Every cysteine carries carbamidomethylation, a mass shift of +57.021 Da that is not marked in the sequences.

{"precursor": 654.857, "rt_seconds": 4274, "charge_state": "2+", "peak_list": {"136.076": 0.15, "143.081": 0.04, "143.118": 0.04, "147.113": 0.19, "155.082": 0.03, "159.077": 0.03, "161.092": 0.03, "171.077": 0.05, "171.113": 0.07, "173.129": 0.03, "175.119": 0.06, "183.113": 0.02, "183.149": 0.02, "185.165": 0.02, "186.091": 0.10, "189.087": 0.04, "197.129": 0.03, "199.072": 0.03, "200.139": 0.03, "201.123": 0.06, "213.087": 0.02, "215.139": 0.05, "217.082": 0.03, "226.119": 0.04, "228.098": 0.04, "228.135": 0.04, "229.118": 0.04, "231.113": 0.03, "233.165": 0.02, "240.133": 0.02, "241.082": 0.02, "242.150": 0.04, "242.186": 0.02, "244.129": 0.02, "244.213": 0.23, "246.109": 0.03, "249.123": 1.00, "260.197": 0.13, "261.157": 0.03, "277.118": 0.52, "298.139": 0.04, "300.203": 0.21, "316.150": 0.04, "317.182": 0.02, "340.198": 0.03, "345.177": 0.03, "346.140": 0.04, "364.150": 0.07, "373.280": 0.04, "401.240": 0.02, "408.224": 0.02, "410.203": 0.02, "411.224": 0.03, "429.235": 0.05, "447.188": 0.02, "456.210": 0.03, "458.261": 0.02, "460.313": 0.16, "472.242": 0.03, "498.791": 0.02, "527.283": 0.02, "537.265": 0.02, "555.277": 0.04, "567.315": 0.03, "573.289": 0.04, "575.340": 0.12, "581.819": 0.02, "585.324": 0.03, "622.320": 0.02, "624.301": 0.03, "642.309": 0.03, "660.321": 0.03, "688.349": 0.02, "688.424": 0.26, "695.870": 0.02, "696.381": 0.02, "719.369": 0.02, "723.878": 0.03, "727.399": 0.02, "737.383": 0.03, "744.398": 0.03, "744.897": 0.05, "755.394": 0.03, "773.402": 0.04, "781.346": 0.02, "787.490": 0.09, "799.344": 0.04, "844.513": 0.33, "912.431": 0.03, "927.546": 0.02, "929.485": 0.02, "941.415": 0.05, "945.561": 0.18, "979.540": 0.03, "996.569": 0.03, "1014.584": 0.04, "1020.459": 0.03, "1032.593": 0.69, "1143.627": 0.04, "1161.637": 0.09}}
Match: FESTGVLDSIIK
Confidence: 99%
Modifications: none
Formula: C59H97N13O20
Calculated mass: 1307.6973 Da
Cleavages seen: 11 of 11
Source protein: Uncharacterized protein (EHI_194490, C4LZW1)
Organism: Entamoeba histolytica
Measured neutral mass: 1307.699 Da
Order not shown by the fragments: none
Assigned peaks:
147.113  y_1
159.077  int. TG
161.092  int. ST-CO
171.077  int. ST-H2O
173.129  int. SI-CO
183.113  int. SI-H2O
189.087  int. ST
199.072  int. ES-H2O
201.123  int. SI
217.082  int. ES
228.098  int. STG-H2O
229.118  int. LD
242.186  y_2-H2O
246.109  int. STG
249.123  a_2
260.197  y_2
277.118  b_2
298.139  int. LDS-H2O
316.150  int. LDS
345.177  int. STGV
346.140  b_3-H2O
364.150  b_3
373.280  y_3
429.235  int. LDSI
447.188  b_4-H2O
460.313  y_4
575.340  y_5
688.424  y_6
787.490  y_7
844.513  y_8
927.546  y_9-H2O
945.561  y_9
1014.584  y_10-H2O
1032.593  y_10
1143.627  y_11-H2O
1161.637  y_11

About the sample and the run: This sample is of Entamoeba histolytica HM-1:IMSS origin. Sample details: strain: HM-1:IMSS; material: trophozoites; genotype: HA-EhRacM overexpression; treatment: DSP crosslinking; medium: BIS medium; extract: anti-HA co-immunoprecipitation eluate. The protein sample was treated with trypsin for digestion. Recorded on Orbitrap Fusion Lumos.